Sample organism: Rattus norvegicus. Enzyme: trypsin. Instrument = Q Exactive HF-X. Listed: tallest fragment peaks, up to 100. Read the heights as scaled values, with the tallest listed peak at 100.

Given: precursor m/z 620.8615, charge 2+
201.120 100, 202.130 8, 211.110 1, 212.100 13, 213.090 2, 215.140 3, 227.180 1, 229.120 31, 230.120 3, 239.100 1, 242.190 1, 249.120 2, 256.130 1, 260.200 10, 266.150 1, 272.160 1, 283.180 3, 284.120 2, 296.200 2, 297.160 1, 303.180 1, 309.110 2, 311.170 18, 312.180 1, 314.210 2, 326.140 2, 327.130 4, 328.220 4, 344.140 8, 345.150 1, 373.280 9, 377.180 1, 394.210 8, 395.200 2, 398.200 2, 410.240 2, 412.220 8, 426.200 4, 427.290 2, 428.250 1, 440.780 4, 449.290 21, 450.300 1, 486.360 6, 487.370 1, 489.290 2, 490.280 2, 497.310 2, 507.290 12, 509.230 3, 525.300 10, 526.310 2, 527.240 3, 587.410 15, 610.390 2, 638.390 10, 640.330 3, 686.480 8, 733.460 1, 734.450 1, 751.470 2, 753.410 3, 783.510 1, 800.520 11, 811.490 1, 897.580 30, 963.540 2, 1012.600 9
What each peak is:
260.200,y(2)+ +LK
373.280,y(3)+ +I
486.360,y(4)+ +I
587.410,y(5)+ +T
686.480,y(6)+ +V
800.520,y(7)+ +N
897.580,y(8)+ +P
449.290,y(8)++
1012.600,y(9)+ +D
229.120,b(2)+ +DL
344.140,b(3)+ +D
440.780,y(8)-NH3++
211.110,b(2)-H2O+
201.120,a(2)+
212.100,internal PN
215.140,internal TI
311.170,internal PNV
327.130,internal DPN
328.220,internal TII
412.220,internal PNVT
426.200,internal DPNV
427.290,internal VTII
428.250,internal NVTI
525.300,internal PNVTI
Shortlist:
1. DLDPNVTIILK, very strong
PTMs: none | Calculated mass: 1239.7075 Da | Error: +0.8 ppm | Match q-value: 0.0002 | Observed mass: 1239.708 Da | Cleavage: one end was not made by the enzyme | Order not fixed by the main ion series: D1-L2, L10-K11